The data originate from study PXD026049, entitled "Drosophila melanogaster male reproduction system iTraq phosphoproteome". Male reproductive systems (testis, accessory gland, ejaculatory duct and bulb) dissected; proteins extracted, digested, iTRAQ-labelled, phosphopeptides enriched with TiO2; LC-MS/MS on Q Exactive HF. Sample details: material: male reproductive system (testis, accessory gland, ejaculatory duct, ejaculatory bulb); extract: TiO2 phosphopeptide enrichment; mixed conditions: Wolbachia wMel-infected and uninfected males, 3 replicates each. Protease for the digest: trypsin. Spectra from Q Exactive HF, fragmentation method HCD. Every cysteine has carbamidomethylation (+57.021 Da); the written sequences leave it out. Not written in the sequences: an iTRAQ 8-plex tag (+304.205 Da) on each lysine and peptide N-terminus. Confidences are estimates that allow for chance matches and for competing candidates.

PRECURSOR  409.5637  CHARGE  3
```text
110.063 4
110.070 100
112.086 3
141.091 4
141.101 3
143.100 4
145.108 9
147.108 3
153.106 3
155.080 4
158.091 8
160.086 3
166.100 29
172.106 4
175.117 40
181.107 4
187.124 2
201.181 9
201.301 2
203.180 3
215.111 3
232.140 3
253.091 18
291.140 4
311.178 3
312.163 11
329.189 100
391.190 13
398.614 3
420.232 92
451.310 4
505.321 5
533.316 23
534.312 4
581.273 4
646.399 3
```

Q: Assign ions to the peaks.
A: y1 175.117 | y2 232.140 | y3 329.189 | y5 581.273 | y5^2 291.140 | b1 420.232 | b2 533.316 | b3 646.399 | y1-17 158.091 | y2-17 215.111 | y3-18 311.178 | y3-17 312.163 | a2 505.321 | int(PG) 155.080 | int(HD) 253.091 | imm(H) 110.070 | imm(R-17) 112.086

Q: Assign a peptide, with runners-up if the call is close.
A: DIIHDPGR
Probability: 0.99

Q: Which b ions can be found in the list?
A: b1, b2 and b3.

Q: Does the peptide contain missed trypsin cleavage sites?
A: No site was missed.

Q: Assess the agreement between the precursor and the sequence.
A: We calculate m/z 409.5647, so the error is -2.4 ppm.

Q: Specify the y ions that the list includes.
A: y1, y2, y3 and y5.